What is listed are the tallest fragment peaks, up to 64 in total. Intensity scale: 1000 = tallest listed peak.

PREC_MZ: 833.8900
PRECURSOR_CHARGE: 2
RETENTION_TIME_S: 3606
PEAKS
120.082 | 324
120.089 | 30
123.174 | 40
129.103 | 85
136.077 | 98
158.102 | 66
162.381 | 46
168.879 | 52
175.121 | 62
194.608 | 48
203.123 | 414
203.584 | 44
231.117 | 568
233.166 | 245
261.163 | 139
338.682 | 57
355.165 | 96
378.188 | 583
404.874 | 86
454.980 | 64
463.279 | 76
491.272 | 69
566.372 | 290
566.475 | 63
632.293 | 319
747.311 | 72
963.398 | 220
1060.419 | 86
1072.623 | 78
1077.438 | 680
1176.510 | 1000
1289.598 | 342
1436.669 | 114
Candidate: MVFIVNSEDYMYR (secure)
Modified residues: none; Chemical formula: C75H111N17O22S2; Mass error: +7.4 ppm; From protein: Paired amphipathic helix protein Sin3b (SIN3B, O75182); Species: Homo sapiens; Neutral mass: 1665.765 Da
Assignments:
- y1, 175.12
- y4, 632.29
- y5, 747.31
- y7, 963.40
- y8, 1077.44
- y9, 1176.51
- y10, 1289.60
- y11, 1436.67
- b2, 231.12
- b3, 378.19
- b4, 491.27
- y8-NH3, 1060.42
- a2, 203.12
- a4, 463.28
- int. FI-CO, 233.17
- int. FI, 261.16
- imm. F, 120.08
- imm. Y, 136.08

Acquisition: Sample species: Homo sapiens. The digest was prepared with trypsin. Fragmented by HCD.